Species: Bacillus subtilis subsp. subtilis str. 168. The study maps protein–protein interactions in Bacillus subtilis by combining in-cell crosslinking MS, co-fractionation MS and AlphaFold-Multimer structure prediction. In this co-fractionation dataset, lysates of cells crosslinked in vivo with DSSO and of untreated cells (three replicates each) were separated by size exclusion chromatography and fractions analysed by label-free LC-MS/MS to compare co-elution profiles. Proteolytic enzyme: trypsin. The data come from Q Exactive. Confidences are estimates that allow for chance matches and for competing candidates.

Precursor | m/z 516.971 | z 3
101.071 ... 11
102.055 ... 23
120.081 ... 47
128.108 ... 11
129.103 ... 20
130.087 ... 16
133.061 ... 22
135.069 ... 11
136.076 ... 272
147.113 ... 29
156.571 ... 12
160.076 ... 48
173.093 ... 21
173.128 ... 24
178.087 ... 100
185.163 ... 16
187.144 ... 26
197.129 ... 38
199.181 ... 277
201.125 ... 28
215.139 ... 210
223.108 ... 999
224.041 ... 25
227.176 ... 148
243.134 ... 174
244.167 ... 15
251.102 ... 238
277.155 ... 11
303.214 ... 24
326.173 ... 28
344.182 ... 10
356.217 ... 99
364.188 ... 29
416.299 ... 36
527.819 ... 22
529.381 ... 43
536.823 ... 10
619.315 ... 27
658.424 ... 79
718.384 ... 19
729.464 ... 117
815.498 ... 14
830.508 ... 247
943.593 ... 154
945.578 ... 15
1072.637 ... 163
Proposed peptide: SYLIEITAEILRK, high, 99%
Modifications: none; Theoretical neutral mass: 1547.8923 Da; Bond coverage: 11 of 12; Stretches of unproven order: S1-Y2
Marked peaks:
a2 223.108
internal-LI-CO 199.181
immonium Y 136.076
y7 830.508
b2 251.102
internal-IT 215.139
internal-IE 243.134
y9 1072.637
y8 943.593
internal-LI 227.176
y6 729.464
internal-LIE 356.217
y5 658.424
y4 529.381
internal-IT-H2O 197.129
y3 416.299
b3 364.188
y1 147.113
internal-EIT-H2O 326.173
internal-IT-CO 187.144
y2 303.214
immonium E 102.055
y9-H2O++ 527.819
internal-TA 173.093
y1-H2O 129.103
y1-NH3 130.087
internal-YL 277.155
internal-EIT 344.182
y9++ 536.823